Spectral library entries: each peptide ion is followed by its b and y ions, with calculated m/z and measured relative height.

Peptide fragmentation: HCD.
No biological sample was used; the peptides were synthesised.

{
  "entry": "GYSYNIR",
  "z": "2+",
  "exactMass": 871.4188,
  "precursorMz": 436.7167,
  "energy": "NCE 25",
  "peaks": [[175.119, 4, "y_1+"], [221.092, 15, "b_2+"], [288.203, 3, "y_2+"], [308.124, 3, "b_3+"], [326.674, 2, "y_5++"], [402.246, 13, "y_3+"], [408.206, 1, "y_6++"], [565.309, 18, "y_4+"], [652.341, 100, "y_5+"]]
}

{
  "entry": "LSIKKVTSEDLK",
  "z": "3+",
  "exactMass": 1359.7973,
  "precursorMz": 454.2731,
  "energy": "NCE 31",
  "peaks": [[147.113, 61, "y_1+"], [201.123, 25, "b_2+"], [260.197, 100, "y_2+"], [335.237, 3, "b_6++"], [346.677, 2, "y_6++"], [375.224, 7, "y_3+"], [429.276, 2, "b_8++"], [460.258, 5, "y_8++"], [493.798, 3, "b_9++"], [504.266, 4, "y_4+"], [524.306, 28, "y_9++"], [551.311, 37, "b_10++"], [570.397, 4, "b_5+"], [580.848, 15, "y_10++"], [591.298, 16, "y_5+"], [607.853, 3, "b_11++"], [624.364, 54, "y_11++"], [669.466, 3, "b_6+"], [692.346, 19, "y_6+"], [791.415, 16, "y_7+"], [919.509, 16, "y_8+"], [1047.604, 2, "y_9+"], [1101.615, 3, "b_10+"]]
}

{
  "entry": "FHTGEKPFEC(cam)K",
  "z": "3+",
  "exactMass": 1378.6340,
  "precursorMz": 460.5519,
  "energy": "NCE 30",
  "peaks": [[147.113, 22, "y_1+"], [285.135, 100, "b_2+"], [307.143, 43, "y_2+"], [340.657, 65, "y_5++"], [386.182, 11, "b_3+"], [399.201, 3, "b_7++"], [404.705, 5, "y_6++"], [436.186, 16, "y_3+"], [443.204, 7, "b_4+"], [469.226, 1, "y_7++"], [497.737, 12, "y_8++"], [548.261, 62, "y_9++"], [572.246, 12, "b_5+"], [583.254, 35, "y_4+"], [616.790, 9, "y_10++"], [617.271, 9, "b_10++"], [680.307, 78, "y_5+"], [700.341, 5, "b_6+"], [808.402, 6, "y_6+"], [937.445, 2, "y_7+"], [994.466, 4, "y_8+"], [1095.514, 1, "y_9+"]]
}